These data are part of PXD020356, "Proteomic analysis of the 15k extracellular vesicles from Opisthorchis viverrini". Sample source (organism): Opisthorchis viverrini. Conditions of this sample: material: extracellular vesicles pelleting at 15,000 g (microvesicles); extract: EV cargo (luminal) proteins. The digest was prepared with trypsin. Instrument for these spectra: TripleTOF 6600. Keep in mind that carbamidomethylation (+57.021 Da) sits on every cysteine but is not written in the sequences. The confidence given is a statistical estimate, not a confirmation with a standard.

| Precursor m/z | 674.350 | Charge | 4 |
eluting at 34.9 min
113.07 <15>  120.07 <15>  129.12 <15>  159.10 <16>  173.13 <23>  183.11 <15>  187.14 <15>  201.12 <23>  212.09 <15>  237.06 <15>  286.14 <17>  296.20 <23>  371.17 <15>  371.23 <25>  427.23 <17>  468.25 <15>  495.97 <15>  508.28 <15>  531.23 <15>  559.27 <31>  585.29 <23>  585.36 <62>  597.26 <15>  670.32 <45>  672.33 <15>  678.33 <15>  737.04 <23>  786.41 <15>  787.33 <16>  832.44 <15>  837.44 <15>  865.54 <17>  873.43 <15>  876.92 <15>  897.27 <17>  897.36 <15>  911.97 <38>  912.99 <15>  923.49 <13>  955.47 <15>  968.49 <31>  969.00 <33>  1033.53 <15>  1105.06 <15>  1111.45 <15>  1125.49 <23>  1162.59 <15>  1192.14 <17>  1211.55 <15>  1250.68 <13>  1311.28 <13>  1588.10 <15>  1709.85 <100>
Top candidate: VTLGDLCLLACLDHVDKADPELVK (90%)
Mods: only the fixed ones
Theoretical neutral mass: 2693.3768 Da
Share of listed intensity explained: 36%
Backbone bonds with an ion: 7 of 23
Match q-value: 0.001
Peak labels: y15 1709.85 | y5 585.36 | y16++ 911.97 | b4 371.23 | a2 173.13 | b2 201.12 | b3-H2O 296.20 | y19+++ 737.04 | LGD internal 286.14 | b5-H2O 468.25 | y19++ 1105.06 | y20++ 1162.59 | y11 1250.68